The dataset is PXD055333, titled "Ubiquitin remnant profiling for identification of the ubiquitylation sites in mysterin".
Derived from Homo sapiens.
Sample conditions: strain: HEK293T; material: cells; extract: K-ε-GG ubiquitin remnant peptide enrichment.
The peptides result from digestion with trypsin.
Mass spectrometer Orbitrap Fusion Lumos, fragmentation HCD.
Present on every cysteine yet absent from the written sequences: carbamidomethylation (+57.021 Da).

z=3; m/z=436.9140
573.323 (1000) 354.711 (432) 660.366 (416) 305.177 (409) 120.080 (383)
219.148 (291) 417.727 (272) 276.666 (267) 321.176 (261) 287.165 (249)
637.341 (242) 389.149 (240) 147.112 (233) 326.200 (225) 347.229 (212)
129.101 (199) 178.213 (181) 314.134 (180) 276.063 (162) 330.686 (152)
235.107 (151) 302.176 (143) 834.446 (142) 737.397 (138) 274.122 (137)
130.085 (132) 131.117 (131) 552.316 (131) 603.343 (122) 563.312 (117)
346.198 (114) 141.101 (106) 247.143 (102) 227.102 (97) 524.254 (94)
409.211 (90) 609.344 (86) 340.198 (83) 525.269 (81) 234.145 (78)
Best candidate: HGSK[+114.0429]LVPESLK [99%]
Chemical formula: C57H97N17O18 | Precursor error: +0.3 ppm | From protein: Spartin (SPART, Q8N0X7) | Neutral mass: 1307.720 Da | Order taken from the database: H1-K4, P7-E8
Fragment assignments:
573.323 (1000)[y5] 354.711 (432)[n/a] 660.366 (416)[n/a] 305.177 (409)[n/a] 120.080 (383)[n/a]
219.148 (291)[n/a] 417.727 (272)[n/a] 276.666 (267)[n/a] 321.176 (261)[n/a] 287.165 (249)[y5(2+)]
637.341 (242)[b5] 389.149 (240)[n/a] 147.112 (233)[y1] 326.200 (225)[n/a] 347.229 (212)[y3]
129.101 (199)[y1-H2O] 178.213 (181)[n/a] 314.134 (180)[int PES] 276.063 (162)[n/a] 330.686 (152)[n/a]
235.107 (151)[n/a] 302.176 (143)[n/a] 834.446 (142)[n/a] 737.397 (138)[n/a] 274.122 (137)[n/a]
130.085 (132)[y1-NH3] 131.117 (131)[n/a] 552.316 (131)[n/a] 603.343 (122)[n/a] 563.312 (117)[n/a]
346.198 (114)[n/a] 141.101 (106)[n/a] 247.143 (102)[n/a] 227.102 (97)[n/a] 524.254 (94)[b4]
409.211 (90)[n/a] 609.344 (86)[a5] 340.198 (83)[n/a] 525.269 (81)[b9(2+)] 234.145 (78)[n/a]